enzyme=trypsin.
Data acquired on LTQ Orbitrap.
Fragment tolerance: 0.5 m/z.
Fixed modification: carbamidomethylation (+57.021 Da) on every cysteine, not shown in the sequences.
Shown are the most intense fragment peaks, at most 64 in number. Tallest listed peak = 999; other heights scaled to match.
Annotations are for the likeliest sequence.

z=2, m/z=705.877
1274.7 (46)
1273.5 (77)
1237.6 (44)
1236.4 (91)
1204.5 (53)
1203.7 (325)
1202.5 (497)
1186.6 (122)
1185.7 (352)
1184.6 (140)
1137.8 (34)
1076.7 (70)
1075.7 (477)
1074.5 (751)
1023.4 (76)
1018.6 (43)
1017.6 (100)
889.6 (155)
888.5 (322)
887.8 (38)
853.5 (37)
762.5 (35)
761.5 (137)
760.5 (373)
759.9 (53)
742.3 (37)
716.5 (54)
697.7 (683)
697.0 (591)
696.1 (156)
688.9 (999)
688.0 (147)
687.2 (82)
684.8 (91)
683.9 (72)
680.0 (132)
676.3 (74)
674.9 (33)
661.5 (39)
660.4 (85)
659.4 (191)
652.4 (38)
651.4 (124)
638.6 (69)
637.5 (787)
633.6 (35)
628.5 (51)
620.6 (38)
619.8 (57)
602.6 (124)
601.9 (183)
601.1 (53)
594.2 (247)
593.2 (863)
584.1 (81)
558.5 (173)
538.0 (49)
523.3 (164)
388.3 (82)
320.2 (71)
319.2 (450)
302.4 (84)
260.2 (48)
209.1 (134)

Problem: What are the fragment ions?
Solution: y3 (388.3), y5 (558.5), y6 (659.4), y7 (760.5), y8 (888.5), y9 (1017.6), y10 (1074.5), y10²⁺ (538.0), y11 (1202.5), y11²⁺ (601.9), y12 (1273.5), y12²⁺ (637.5), b2 (209.1), b5 (523.3), b6 (651.4), b8 (853.5), b10 (1023.4), b11 (1137.8), b12 (1236.4), y11-H2O (1184.6), b3-H2O (319.2), p-H2O²⁺ (697.0), p-NH3²⁺ (697.7), b6 iso1 (652.4), y6 iso1 (660.4), y7 iso1 (761.5), y8 iso1 (889.6), y9 iso1 (1018.6), y11 iso1 (1203.7), y12 iso1 (1274.7)

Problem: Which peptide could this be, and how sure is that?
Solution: HAQGEKTTGINVR
Confidence: almost certain, 99%